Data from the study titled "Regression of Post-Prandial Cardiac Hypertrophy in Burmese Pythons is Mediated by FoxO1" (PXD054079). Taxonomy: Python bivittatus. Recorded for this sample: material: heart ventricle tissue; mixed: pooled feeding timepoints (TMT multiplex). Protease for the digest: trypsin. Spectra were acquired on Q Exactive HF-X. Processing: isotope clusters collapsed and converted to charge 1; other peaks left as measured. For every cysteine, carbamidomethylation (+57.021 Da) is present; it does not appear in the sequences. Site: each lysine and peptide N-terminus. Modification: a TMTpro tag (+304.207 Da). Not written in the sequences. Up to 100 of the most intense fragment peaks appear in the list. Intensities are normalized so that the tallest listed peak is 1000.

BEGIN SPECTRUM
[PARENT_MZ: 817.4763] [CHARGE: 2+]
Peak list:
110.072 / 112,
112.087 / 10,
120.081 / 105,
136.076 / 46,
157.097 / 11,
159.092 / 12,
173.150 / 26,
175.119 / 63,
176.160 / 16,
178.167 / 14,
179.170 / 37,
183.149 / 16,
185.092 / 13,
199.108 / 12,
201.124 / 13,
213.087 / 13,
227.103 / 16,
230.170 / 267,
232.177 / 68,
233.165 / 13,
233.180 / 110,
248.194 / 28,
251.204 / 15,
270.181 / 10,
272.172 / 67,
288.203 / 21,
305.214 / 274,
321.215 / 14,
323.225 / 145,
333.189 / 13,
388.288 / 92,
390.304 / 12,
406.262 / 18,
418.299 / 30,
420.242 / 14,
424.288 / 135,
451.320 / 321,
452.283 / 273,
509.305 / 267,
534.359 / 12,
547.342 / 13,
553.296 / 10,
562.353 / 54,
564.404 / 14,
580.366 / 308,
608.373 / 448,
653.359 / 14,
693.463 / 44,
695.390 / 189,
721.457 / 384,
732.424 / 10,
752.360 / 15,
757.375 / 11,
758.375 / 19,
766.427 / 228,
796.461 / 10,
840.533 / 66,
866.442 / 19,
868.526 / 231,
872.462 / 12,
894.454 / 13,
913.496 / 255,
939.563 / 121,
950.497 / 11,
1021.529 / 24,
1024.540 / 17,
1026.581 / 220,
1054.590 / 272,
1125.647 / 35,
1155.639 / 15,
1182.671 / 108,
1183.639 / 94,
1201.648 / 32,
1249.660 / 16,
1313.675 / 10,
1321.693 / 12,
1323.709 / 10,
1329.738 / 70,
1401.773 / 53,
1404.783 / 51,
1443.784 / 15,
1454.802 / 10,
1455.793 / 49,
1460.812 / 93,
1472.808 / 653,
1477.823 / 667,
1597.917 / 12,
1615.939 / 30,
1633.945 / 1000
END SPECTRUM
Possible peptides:
- FGVLFADEK, probability 0.99
Calculated mass: 1632.9372 Da
Precursor error: +0.5 ppm
Share of listed intensity explained: 62%
Bond coverage: 8 of 8
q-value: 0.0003
Protein: Costars family protein ABRACL (ABRACL, A0A9F2KVU9)
Species: Python bivittatus
Observed mass: 1632.938 Da
Annotation:
120.081	immonium F
157.097	internal GV
270.181	internal GVL
305.214	tag ion
424.288	a1
451.320	y1
452.283	b1
509.305	b2
562.353	y2-H2O
580.366	y2
608.373	b3
693.463	a4
695.390	y3
721.457	b4
766.427	y4
840.533	a5
868.526	b5
913.496	y5
939.563	b6
1026.581	y6
1054.590	b7
1125.647	y7
1155.639	a8
1182.671	y8
1183.639	b8
1633.945	parent